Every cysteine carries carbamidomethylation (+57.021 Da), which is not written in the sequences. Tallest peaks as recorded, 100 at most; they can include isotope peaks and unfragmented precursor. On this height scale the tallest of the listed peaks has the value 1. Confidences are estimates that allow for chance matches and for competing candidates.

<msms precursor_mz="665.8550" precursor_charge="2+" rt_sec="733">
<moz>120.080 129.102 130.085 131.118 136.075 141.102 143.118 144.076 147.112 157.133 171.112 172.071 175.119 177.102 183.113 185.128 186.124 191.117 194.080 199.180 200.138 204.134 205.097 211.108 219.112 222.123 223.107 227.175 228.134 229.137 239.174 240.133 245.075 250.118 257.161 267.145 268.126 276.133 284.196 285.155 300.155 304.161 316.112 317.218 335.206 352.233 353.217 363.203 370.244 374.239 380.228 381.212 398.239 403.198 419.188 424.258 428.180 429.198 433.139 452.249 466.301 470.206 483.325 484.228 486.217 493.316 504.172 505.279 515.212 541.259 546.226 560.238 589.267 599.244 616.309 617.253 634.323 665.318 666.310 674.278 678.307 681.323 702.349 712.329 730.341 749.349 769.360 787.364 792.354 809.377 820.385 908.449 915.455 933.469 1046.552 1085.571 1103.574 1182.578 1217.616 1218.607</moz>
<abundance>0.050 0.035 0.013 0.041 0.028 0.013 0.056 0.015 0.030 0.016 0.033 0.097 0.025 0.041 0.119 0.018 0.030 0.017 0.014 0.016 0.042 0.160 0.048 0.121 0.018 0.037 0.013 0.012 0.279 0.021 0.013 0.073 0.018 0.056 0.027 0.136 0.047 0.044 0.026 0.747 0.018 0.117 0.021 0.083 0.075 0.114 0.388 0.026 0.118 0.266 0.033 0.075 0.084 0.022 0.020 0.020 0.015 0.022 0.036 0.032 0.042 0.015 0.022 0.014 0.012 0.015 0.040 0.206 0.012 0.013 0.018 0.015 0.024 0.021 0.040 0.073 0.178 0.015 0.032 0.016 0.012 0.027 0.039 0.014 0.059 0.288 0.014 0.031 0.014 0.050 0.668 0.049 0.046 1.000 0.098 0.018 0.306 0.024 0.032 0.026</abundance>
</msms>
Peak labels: 129.102 is y1-H2O, 130.085 is y1-NH3, 143.118 is int GI-CO, 144.076 is int NG-CO, 147.112 is y1, 157.133 is int LA-CO, 171.112 is int GI, 172.071 is int NG, 185.128 is int LA, 186.124 is y2-H2O, 199.180 is int IL-CO, 200.138 is a2, 204.134 is y2, 211.108 is b2-NH3, 227.175 is int IL, 228.134 is b2, 229.137 is b2 isotope, 245.075 is int DE, 257.161 is a3, 267.145 is b3-H2O, 268.126 is b3-NH3, 284.196 is int GIL, 285.155 is b3, 300.155 is int LAD, 316.112 is int ADE, 317.218 is y3, 370.244 is a4, 374.239 is y4, 380.228 is b4-H2O, 381.212 is b4-NH3, 398.239 is b4, 429.198 is int LADE, 433.139 is int DEMG, 493.316 is b5-H2O, 505.279 is y5, 616.309 is y6-H2O, 634.323 is y6, 749.349 is y7, 820.385 is y8, 915.455 is y9-H2O, 933.469 is y9, 1046.552 is y10, 1085.571 is y11-H2O, 1103.574 is y11, 1217.616 is y12
Sequence: LNGILADEMGLGK
Assignment confidence: 0.60
Alternatives: INGILADEMGLGK - 0.40
The I/L forms fit the peaks equally well.
Observed mass: 1329.695 Da

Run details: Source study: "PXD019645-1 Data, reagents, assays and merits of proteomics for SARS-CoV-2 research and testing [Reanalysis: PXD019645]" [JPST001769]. Digestion: trypsin. Instrument | Orbitrap Fusion Lumos.